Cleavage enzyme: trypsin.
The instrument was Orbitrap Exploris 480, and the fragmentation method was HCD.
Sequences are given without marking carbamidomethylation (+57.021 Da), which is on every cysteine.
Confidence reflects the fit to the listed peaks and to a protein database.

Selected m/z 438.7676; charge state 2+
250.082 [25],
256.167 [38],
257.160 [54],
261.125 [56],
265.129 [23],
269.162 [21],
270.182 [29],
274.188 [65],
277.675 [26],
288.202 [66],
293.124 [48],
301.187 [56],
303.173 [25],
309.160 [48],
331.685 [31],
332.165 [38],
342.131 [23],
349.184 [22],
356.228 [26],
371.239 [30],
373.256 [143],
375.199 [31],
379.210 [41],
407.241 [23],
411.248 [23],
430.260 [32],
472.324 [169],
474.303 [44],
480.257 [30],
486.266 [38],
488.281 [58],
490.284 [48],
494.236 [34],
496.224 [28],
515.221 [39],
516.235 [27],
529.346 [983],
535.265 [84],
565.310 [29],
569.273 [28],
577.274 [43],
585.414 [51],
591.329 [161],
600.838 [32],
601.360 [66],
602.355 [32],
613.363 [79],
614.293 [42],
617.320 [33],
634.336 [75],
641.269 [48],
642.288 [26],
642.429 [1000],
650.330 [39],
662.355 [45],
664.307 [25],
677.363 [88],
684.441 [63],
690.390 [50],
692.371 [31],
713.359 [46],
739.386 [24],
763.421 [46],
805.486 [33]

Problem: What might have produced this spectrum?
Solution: {"AYLGVVVR": "very high, 99%"}

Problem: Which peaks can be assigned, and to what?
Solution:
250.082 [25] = unknown,
256.167 [38] = int GVV,
257.160 [54] = y2-NH3,
261.125 [56] = unknown,
265.129 [23] = unknown,
269.162 [21] = unknown,
270.182 [29] = int LGV,
274.188 [65] = y2,
277.675 [26] = unknown,
288.202 [66] = unknown,
293.124 [48] = unknown,
301.187 [56] = unknown,
303.173 [25] = unknown,
309.160 [48] = unknown,
331.685 [31] = unknown,
332.165 [38] = unknown,
342.131 [23] = unknown,
349.184 [22] = unknown,
356.228 [26] = y3-NH3,
371.239 [30] = unknown,
373.256 [143] = y3,
375.199 [31] = unknown,
379.210 [41] = unknown,
407.241 [23] = unknown,
411.248 [23] = unknown,
430.260 [32] = precursor-NH3++,
472.324 [169] = y4,
474.303 [44] = unknown,
480.257 [30] = unknown,
486.266 [38] = b5-H2O,
488.281 [58] = unknown,
490.284 [48] = unknown,
494.236 [34] = unknown,
496.224 [28] = unknown,
515.221 [39] = unknown,
516.235 [27] = unknown,
529.346 [983] = y5,
535.265 [84] = unknown,
565.310 [29] = unknown,
569.273 [28] = unknown,
577.274 [43] = unknown,
585.414 [51] = unknown,
591.329 [161] = unknown,
600.838 [32] = unknown,
601.360 [66] = unknown,
602.355 [32] = unknown,
613.363 [79] = unknown,
614.293 [42] = unknown,
617.320 [33] = unknown,
634.336 [75] = unknown,
641.269 [48] = unknown,
642.288 [26] = unknown,
642.429 [1000] = y6,
650.330 [39] = unknown,
662.355 [45] = unknown,
664.307 [25] = unknown,
677.363 [88] = unknown,
684.441 [63] = unknown,
690.390 [50] = unknown,
692.371 [31] = unknown,
713.359 [46] = unknown,
739.386 [24] = unknown,
763.421 [46] = unknown,
805.486 [33] = y7

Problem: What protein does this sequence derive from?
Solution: Bipolar DNA helicase (BHS09_22475, A0AAE6G2M2), residues 193 to 200 (other genes whose proteins hold it: 1).

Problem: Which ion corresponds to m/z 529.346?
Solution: m/z 529.346, ion y5, the last 5 residues (GVVVR), charge 1+.